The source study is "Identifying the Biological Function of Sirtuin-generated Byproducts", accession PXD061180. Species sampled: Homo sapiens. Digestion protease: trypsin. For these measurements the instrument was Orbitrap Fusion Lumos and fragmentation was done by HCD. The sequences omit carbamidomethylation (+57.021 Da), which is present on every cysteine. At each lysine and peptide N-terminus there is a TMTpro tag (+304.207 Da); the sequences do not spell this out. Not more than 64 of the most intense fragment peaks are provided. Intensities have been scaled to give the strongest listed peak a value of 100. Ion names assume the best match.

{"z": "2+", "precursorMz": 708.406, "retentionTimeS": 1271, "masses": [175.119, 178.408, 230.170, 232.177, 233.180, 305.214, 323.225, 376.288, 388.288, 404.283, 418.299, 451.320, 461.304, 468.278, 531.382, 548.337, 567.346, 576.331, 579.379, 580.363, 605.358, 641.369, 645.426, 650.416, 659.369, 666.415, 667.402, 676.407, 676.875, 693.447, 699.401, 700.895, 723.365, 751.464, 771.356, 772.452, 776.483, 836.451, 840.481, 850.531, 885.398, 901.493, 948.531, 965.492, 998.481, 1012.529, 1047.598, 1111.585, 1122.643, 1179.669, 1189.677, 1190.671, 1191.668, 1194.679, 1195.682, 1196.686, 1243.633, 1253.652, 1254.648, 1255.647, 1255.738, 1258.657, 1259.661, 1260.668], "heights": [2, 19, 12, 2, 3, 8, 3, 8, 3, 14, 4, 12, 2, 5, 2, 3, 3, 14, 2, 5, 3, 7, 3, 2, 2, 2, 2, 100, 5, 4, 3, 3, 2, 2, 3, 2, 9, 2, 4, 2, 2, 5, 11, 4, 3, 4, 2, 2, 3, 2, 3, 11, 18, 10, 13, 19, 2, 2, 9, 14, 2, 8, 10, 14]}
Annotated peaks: 451.320: y1 +K, 580.363: y2 +E, 693.447: y3 +L, 840.481: y4 +M(+15.99), 1012.529: y6 +GD, 404.283: b1 +V, 461.304: b2 +G, 576.331: b3 +D, 723.365: b4 +M(+15.99), 836.451: b5 +L, 965.492: b6 +E, 776.483: y4-CH4SO, 948.531: y6-CH4SO, 659.369: b4-CH4SO, 772.452: b5-CH4SO, 901.493: b6-CH4SO, 376.288: a1, 548.337: a3, 676.407: precursor-CH4SO++, 699.401: precursor-H2O++, 305.214: cleaved tag
Best candidate: VGDM(+15.99)LEK
Match probability: 0.99
Modifications: oxidation on M4
Formula: C49[13C]14H108N10[15N]4O19S
Theoretical neutral mass: 1414.7987 Da
Bond coverage: 6 of 6
Protein match: PCI domain-containing protein 2 (PCID2, Q5JVF3)
Protein positions: 134-140
Organism: Homo sapiens
Precursor neutral mass: 1414.797 Da
Stretches of unproven order: none